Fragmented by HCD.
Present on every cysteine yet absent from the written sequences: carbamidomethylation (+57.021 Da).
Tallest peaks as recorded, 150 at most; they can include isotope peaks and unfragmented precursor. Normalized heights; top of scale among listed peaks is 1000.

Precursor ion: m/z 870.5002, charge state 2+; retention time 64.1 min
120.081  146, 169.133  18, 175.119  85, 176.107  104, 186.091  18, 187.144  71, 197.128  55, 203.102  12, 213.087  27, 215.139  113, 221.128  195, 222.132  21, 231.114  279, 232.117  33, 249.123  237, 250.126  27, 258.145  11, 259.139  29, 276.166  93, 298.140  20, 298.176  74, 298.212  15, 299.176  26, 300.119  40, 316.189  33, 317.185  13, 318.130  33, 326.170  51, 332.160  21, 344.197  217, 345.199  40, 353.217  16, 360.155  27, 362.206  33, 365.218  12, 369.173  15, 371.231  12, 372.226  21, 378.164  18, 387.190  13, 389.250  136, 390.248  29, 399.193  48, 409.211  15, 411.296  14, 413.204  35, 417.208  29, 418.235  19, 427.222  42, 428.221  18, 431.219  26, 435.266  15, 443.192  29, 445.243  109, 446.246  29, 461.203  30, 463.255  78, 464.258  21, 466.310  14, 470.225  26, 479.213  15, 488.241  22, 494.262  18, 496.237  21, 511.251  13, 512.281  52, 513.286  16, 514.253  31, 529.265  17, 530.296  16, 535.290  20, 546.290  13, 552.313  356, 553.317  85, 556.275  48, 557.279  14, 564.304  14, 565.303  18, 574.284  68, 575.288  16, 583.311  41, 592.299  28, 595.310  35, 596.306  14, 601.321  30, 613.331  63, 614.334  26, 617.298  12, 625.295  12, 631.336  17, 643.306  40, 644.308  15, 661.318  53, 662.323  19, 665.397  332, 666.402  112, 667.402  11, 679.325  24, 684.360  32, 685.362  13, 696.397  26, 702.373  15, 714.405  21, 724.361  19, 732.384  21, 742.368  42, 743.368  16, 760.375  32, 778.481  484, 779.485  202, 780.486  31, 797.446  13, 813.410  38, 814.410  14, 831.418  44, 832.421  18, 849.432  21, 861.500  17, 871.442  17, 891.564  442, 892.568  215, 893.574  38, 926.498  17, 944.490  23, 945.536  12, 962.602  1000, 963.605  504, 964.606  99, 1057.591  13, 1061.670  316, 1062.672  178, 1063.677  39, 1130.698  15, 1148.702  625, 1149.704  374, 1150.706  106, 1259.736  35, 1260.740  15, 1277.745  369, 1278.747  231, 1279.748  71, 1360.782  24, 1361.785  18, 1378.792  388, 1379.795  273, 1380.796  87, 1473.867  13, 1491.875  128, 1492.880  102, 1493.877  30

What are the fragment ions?
y8 962.602, y10 1148.702, y8 iso1 963.605, y6 778.481, y7 891.564, y12 1378.792, y10 iso1 1149.704, y11 1277.745, y4 552.313, y5 665.397, y9 1061.670, b2-H2O 231.114, y12 iso1 1379.795, b2 249.123, y11 iso1 1278.747, b3-H2O 344.197, y7 iso1 892.568, y6 iso1 779.485, a2 221.128, y9 iso1 1062.672, Imm-F 120.081, y3 389.250, y13 1491.875, int TL 215.139, y5 iso1 666.402, b4-H2O 445.243, y10 iso2 1150.706, y13 iso1 1492.880, y8 iso2 964.606, y2 276.166, y12 iso2 1380.796, y1 175.119, y4 iso1 553.317, b4 463.255, int TLT-H2O 298.176, y11 iso2 1279.748, int TL-CO 187.144, b5-H2O 574.284, int TL-H2O 197.128, b6-H2O 661.318, b8-H2O 831.418, b3-H2O iso1 345.199, int TES-H2O 300.119, y9 iso2 1063.677, y7 iso2 893.574, y11-H2O 1259.736, int TLT 316.189, b2-H2O iso1 232.117, int TES 318.130, b3 362.206, y6 iso2 780.486, y13 iso2 1493.877, b4-H2O iso1 446.246, y2-NH3 259.139, b5 592.299, b2 iso1 250.126, int TLT-H2O iso1 299.176, y12-H2O 1360.782, b6 679.325, y3-NH3 372.226, b8 849.432, a2 iso1 222.132, b4 iso1 464.258, y4-NH3 535.290, b6-H2O iso1 662.323, b8-H2O iso1 832.421, y12-H2O iso1 1361.785, prec-H2O++ 861.500, b5-H2O iso1 575.288, y11-H2O iso1 1260.740, int AIL 298.212, y10-H2O 1130.698, int AILL 411.296, a5 564.304, y13-H2O 1473.867, b10-H2O 1057.591, int SVAI 371.231, y5 iso2 667.402, int SVA 258.145

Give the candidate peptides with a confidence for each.
FTLTESVAILLYLTR
Est. probability: 99%
Other candidates: none found

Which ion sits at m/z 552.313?
Assignment for m/z 552.313: y4, i.e. the last 4 residues (YLTR), charge 1+.

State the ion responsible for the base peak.
The m/z 962.602 peak is y8, meaning the last 8 residues (AILLYLTR), charge 1+.

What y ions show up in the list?
y1, y2, y3, y4, y5, y6, y7, y8, y9, y10, y11, y12 and y13.